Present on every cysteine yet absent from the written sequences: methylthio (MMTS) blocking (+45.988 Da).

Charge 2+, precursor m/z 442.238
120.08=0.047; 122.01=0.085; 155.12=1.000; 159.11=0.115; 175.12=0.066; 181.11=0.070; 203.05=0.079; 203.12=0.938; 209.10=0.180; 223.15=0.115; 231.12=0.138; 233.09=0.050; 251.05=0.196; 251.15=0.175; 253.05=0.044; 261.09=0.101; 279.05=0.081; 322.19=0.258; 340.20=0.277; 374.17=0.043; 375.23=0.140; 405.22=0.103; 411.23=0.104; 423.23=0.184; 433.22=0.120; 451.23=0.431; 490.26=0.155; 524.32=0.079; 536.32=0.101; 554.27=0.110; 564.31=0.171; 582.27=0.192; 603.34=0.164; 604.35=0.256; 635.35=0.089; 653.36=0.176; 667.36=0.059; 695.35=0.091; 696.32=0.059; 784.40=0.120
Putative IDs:
1. VMELAHIA | 99%
Molecular formula: C39H66N10O11S
Explained intensity: 38%
Cleavages seen: 5 of 7
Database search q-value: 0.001
Source protein: Serine hydroxymethyltransferase (AXG93_3384s1220, A0A176WEH5)
Location: 411-418
Species: Marchantia polymorpha
Residues whose order the peaks leave open: H6-A8
Ions assigned:
120.08=0.047 <?>; 122.01=0.085 <?>; 155.12=1.000 <?>; 159.11=0.115 <?>; 175.12=0.066 <?>; 181.11=0.070 <?>; 203.05=0.079 <?>; 203.12=0.938 <a2>; 209.10=0.180 <?>; 223.15=0.115 <?>; 231.12=0.138 <b2>; 233.09=0.050 <?>; 251.05=0.196 <?>; 251.15=0.175 <?>; 253.05=0.044 <?>; 261.09=0.101 <?>; 279.05=0.081 <?>; 322.19=0.258 <y3-H2O>; 340.20=0.277 <y3>; 374.17=0.043 <int. MEL>; 375.23=0.140 <?>; 405.22=0.103 <?>; 411.23=0.104 <y4>; 423.23=0.184 <?>; 433.22=0.120 <?>; 451.23=0.431 <int. ELAH>; 490.26=0.155 <?>; 524.32=0.079 <y5>; 536.32=0.101 <?>; 554.27=0.110 <?>; 564.31=0.171 <?>; 582.27=0.192 <?>; 603.34=0.164 <?>; 604.35=0.256 <?>; 635.35=0.089 <y6-H2O>; 653.36=0.176 <y6>; 667.36=0.059 <?>; 695.35=0.091 <?>; 696.32=0.059 <?>; 784.40=0.120 <y7>

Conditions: organism=Marchantia polymorpha. Digested with trypsin. Which instrument and fragmentation? Orbitrap Exploris 480 and HCD.